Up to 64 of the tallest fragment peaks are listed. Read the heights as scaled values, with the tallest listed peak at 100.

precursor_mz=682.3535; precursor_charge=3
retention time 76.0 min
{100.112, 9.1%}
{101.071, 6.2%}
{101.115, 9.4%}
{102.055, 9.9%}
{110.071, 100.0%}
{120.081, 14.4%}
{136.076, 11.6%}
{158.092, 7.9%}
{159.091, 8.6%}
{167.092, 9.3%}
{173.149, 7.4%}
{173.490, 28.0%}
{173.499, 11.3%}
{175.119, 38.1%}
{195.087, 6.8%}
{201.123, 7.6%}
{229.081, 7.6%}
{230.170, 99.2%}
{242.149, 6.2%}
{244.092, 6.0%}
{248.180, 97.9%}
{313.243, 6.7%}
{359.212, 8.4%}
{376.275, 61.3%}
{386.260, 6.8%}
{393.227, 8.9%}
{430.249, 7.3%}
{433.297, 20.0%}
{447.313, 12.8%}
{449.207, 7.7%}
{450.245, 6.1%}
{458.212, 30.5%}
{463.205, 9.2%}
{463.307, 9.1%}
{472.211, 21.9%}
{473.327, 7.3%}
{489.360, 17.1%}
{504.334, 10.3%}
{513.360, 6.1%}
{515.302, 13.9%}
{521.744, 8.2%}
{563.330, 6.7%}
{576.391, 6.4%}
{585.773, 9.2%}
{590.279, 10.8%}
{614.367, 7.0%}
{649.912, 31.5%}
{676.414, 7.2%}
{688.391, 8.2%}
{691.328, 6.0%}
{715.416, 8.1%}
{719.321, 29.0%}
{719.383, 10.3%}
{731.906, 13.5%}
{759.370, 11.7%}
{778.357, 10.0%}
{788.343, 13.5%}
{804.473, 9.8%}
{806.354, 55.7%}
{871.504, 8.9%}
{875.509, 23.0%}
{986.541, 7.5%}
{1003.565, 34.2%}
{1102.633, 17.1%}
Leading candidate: [TMT6plex]-EAC[Carbamidomethyl]ESHVQAQILQFR (0.99)
Mods: a TMT 6/10/11-plex tag on the N-terminus and carbamidomethylation on C3
Molecular formula: C85[13C]4H142N25[15N]O27S
Calculated mass: 2044.0363 Da
Intensity explained: 53%
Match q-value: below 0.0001
Precursor neutral mass: 2044.039 Da
Order not fixed by the main ion series: Q13-F14
Matched peaks:
{100.112, 9.1%} <none>
{101.071, 6.2%} <imm. Q>
{101.115, 9.4%} <none>
{102.055, 9.9%} <imm. E>
{110.071, 100.0%} <imm. H>
{120.081, 14.4%} <imm. F>
{136.076, 11.6%} <none>
{158.092, 7.9%} <y1-NH3>
{159.091, 8.6%} <none>
{167.092, 9.3%} <none>
{173.149, 7.4%} <none>
{173.490, 28.0%} <none>
{173.499, 11.3%} <none>
{175.119, 38.1%} <y1>
{195.087, 6.8%} <none>
{201.123, 7.6%} <none>
{229.081, 7.6%} <none>
{230.170, 99.2%} <intact tag>
{242.149, 6.2%} <int QI>
{244.092, 6.0%} <none>
{248.180, 97.9%} <none>
{313.243, 6.7%} <none>
{359.212, 8.4%} <b1>
{376.275, 61.3%} <none>
{386.260, 6.8%} <none>
{393.227, 8.9%} <none>
{430.249, 7.3%} <b2>
{433.297, 20.0%} <none>
{447.313, 12.8%} <none>
{449.207, 7.7%} <none>
{450.245, 6.1%} <y3>
{458.212, 30.5%} <none>
{463.205, 9.2%} <b6-H2O++>
{463.307, 9.1%} <none>
{472.211, 21.9%} <b6++>
{473.327, 7.3%} <none>
{489.360, 17.1%} <none>
{504.334, 10.3%} <none>
{513.360, 6.1%} <none>
{515.302, 13.9%} <none>
{521.744, 8.2%} <b7++>
{563.330, 6.7%} <y4>
{576.391, 6.4%} <none>
{585.773, 9.2%} <b8++>
{590.279, 10.8%} <b3>
{614.367, 7.0%} <none>
{649.912, 31.5%} <none>
{676.414, 7.2%} <y5>
{688.391, 8.2%} <none>
{691.328, 6.0%} <a4>
{715.416, 8.1%} <none>
{719.321, 29.0%} <b4>
{719.383, 10.3%} <y12-H2O++>
{731.906, 13.5%} <none>
{759.370, 11.7%} <none>
{778.357, 10.0%} <a5>
{788.343, 13.5%} <b5-H2O>
{804.473, 9.8%} <y6>
{806.354, 55.7%} <b5>
{871.504, 8.9%} <none>
{875.509, 23.0%} <y7>
{986.541, 7.5%} <y8-NH3>
{1003.565, 34.2%} <y8>
{1102.633, 17.1%} <y9>

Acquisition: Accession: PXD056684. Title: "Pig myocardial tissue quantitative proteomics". The sample was taken from Sus scrofa domesticus. Conditions of this sample: strain: Large White; material: myocardial tissue. Proteolysis was carried out with trypsin. Instrument: Orbitrap Fusion (fragmentation by HCD).